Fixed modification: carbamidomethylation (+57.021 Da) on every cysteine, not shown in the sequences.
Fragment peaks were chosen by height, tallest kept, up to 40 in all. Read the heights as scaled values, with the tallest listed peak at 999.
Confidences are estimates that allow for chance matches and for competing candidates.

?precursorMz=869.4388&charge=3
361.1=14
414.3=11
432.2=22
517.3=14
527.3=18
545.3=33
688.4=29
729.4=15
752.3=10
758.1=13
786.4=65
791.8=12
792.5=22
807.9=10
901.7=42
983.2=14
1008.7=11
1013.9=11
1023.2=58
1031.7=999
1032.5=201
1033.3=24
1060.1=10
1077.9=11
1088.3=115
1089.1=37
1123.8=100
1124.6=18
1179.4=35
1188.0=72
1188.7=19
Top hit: TMQALPYSTVGNSNNYLHLS(+27.99)VLR
Match confidence: doubtful
Other possibilities: TMQALPYSTVGNS(+27.99)NNYLHLSVLR - doubtful
Precursor neutral mass: 2605.295 Da
Matched peaks, assuming the first: y18++ at 1031.7 | y19++ at 1088.3 | y20++ at 1123.8 | y21++ at 1188.0 | y16++ at 901.7 | b5 at 545.3 | y18+++ at 688.4 | b4 at 432.2

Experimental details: The biological source of the sample is Homo sapiens. The enzyme used for digestion was trypsin. Acquisition details: instrument LTQ Orbitrap Velos, fragmentation CID. Fragment m/z values are accurate only to about 0.5.